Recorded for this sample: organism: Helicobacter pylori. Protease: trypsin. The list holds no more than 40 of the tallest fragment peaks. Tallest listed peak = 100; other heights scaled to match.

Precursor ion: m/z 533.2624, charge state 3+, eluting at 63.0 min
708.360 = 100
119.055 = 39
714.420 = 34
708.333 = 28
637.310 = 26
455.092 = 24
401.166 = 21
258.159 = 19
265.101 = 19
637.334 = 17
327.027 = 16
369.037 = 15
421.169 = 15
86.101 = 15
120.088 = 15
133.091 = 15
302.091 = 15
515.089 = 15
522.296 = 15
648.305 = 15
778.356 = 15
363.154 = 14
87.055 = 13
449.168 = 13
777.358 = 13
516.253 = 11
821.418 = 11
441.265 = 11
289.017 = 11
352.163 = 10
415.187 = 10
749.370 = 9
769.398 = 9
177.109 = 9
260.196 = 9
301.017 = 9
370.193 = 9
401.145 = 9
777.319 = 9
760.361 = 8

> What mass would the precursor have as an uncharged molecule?
Using (m/z − 1.00728) × 3, the mass is 1596.765 Da.

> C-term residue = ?
K (lysine).

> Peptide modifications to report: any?
No.

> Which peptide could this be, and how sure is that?
WVTFNEIADDFLK - confident

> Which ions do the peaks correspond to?
260.20: y2
522.30: y4
637.31: y5
708.36: y6
648.31: b5
777.36: b6
516.25: b4-H2O
258.16: a2
449.17: internal ADDF
87.06: immonium N